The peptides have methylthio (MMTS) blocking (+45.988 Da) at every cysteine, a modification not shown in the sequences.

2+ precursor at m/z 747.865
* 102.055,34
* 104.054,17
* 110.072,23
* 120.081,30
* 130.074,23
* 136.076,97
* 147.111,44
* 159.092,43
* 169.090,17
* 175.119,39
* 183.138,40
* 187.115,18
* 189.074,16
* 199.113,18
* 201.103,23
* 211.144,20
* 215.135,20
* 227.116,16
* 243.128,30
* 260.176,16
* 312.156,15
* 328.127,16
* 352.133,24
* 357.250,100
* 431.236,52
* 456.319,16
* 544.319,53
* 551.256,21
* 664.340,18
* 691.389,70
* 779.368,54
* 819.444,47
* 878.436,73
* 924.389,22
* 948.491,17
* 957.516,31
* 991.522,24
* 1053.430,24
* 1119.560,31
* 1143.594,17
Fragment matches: 147.11 (y1+ +K); 357.25 (y3+ +PI); 456.32 (y4+ +V); 957.52 (y8+); 1143.59 (y9+ +W); 352.13 (b3+ +MGY); 104.05 (imm(M)); 136.08 (imm(Y)); 159.09 (imm(W))
Candidate peptides:
  MGYWNQQMVPIK (good, 90%)
Modified residues: none
Theoretical neutral mass: 1493.7159 Da
Matched intensity: 30%
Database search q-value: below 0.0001
Protein match: Transcription elongation factor SPT5 (SUPT5H, Q5ZI08)
Species: Gallus gallus
Measured neutral mass: 1493.715 Da
Order taken from the database: M1-Y3, N5-M8, P10-I11

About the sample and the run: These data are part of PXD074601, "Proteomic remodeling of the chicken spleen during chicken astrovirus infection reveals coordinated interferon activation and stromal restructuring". The biological material was derived from Gallus gallus. The study asks how chicken astrovirus infection, linked to white chick syndrome, changes the spleen proteome. Twenty-one-day-old specific-pathogen-free White Leghorn chickens were orally infected with the virus or given PBS, and spleens taken 4 days later were compared by label-free quantitative proteomics and integrated with earlier RNA-seq data. Conditions of this sample: strain: specific-pathogen-free White Leghorn; material: spleen; time: 4 days post-infection. Digestion protease: trypsin. The measurements were made on Q Exactive.